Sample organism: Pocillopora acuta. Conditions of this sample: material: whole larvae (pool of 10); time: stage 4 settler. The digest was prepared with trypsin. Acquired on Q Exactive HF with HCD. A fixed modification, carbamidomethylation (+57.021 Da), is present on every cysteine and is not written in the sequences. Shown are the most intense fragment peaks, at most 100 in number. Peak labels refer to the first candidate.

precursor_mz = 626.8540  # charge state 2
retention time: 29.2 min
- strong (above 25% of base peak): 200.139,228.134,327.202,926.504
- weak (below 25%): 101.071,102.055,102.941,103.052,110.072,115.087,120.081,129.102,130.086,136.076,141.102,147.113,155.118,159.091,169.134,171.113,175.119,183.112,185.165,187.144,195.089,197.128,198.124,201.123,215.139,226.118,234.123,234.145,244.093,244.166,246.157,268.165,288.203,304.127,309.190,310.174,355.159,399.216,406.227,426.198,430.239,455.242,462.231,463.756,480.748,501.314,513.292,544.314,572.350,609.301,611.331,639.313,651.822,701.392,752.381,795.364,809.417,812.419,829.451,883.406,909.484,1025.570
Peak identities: 175.119 y1 +R; 288.203 y2 +L; 501.314 y4 +NV; 572.350 y5 +A; 701.392 y6 +E; 829.451 y7 +Q; 926.504 y8 +P; 463.756 y8^2; 1025.570 y9 +V; 513.292 y9^2; 228.134 b2 +NL; 327.202 b3 +V; 812.419 y7-17; 406.227 y7-18^2; 909.484 y8-17; 455.242 y8-17^2; 309.190 b3-18; 310.174 b3-17; 200.139 a2; 169.134 VP-28 internal; 197.128 VP internal; 198.124 PQ-28 internal; 226.118 PQ internal; 355.159 PQE internal; 426.198 PQEA internal; 639.313 PQEANV internal; 101.071 immonium Q; 102.055 immonium E
Plausible peptides:
#1 NLVPQEANVLR, secure
Molecular formula: C54H93N17O17; Monoisotopic mass: 1251.6935 Da; Explained intensity: 77%; Backbone bonds with an ion: 8 of 10; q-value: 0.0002